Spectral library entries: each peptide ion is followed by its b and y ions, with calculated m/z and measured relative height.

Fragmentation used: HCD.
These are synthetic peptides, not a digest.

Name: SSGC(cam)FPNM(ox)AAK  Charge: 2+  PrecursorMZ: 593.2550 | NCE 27
147.113  5 y1
175.071  9 b2
218.150  4 y2
232.093  1 b3
289.187  4 y3
324.163  1 y6++
392.123  14 b4
397.697  5 y7++
436.222  2 y4
477.712  8 y8++
506.223  7 y9++
539.192  6 b5
549.739  4 y10++
550.265  5 y5
647.318  100 y6
794.387  46 y7
954.417  6 y8
968.360  1 b9
1011.439  18 y9
1039.397  1 b10

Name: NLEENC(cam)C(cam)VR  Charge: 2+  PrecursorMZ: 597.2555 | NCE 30
175.119  14 y1
228.134  33 b2
274.187  5 y2
354.649  3 y5++
357.177  13 b3
434.218  10 y3
483.692  1 y7++
486.219  3 b4
540.234  4 y8++
594.249  19 y4
708.292  29 y5
837.334  55 y6
966.377  100 y7
1079.461  1 y8

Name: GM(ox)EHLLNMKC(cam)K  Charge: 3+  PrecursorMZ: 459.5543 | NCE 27
147.113  22 y1
205.064  22 b2
283.643  10 y4++
292.628  5 b5++
307.143  34 y2
334.107  3 b3
340.665  15 y5++
349.171  3 b6++
397.207  22 y6++
435.238  31 y3
453.749  20 y7++
471.166  13 b4
522.278  73 y8++
566.279  38 y4
584.250  23 b5
586.799  100 y9++
660.317  41 y10++
680.322  45 y5
697.334  15 b6
793.406  19 y6
811.377  14 b7
906.490  12 y7
942.417  3 b8

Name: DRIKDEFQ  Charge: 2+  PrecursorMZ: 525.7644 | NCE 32
147.076  100 y1
272.135  10 b2
294.145  30 y2
314.674  6 b5++
379.196  9 b6++
385.219  15 b3
452.730  28 b7++
468.251  23 y7++
513.314  21 b4
628.341  47 b5
666.309  3 y5
757.384  70 b6
904.452  59 b7

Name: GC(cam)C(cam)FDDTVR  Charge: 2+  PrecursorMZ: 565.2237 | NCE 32
175.119  13 y1
218.059  35 b2
274.187  5 y2
375.235  20 y3
378.090  10 b3
456.698  12 y7++
490.262  25 y4
536.713  6 y8++
605.289  48 y5
752.357  65 y6
912.388  100 y7

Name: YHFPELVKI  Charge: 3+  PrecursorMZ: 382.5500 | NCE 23
132.102  4 y1
180.136  3 y3++
236.678  14 y4++
260.197  44 y2
273.129  5 b4++
301.130  36 b2
337.650  10 b5++
349.726  4 y6++
359.265  49 y3
448.198  100 b3
472.349  47 y4
545.251  5 b4
601.392  6 y5
674.293  43 b5
787.377  3 b6

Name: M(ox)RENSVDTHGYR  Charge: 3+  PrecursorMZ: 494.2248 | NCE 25
266.635  33 y4++
317.159  100 y5++
395.204  50 y3
532.263  33 y4
634.261  33 b5
748.337  50 y6
848.357  50 b7

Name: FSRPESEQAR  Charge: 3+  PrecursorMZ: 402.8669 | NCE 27
175.119  5 y1
235.108  2 b2
246.156  6 y2
309.156  2 b5++
352.672  2 b6++
374.215  14 y3
391.209  2 b3
408.696  3 y7++
486.746  14 y8++
503.257  6 y4
530.263  100 y9++
590.289  6 y5
617.304  5 b5
704.336  5 b6
719.332  1 y6
816.385  6 y7
833.379  2 b7

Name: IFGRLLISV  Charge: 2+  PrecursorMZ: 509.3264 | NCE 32
118.086  31 y1
205.118  100 y2
261.160  8 b2
318.202  6 y3
474.282  6 b4
587.366  19 b5
700.450  98 b6
757.493  88 y7
813.535  93 b7
900.567  23 b8
904.561  88 y8

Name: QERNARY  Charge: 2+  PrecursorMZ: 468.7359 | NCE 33
182.081  24 y1
338.182  13 y2
340.185  23 y5++
378.199  100 b6++
404.707  9 y6++
409.219  19 y3
523.262  23 y4
528.253  8 b4
599.290  15 b5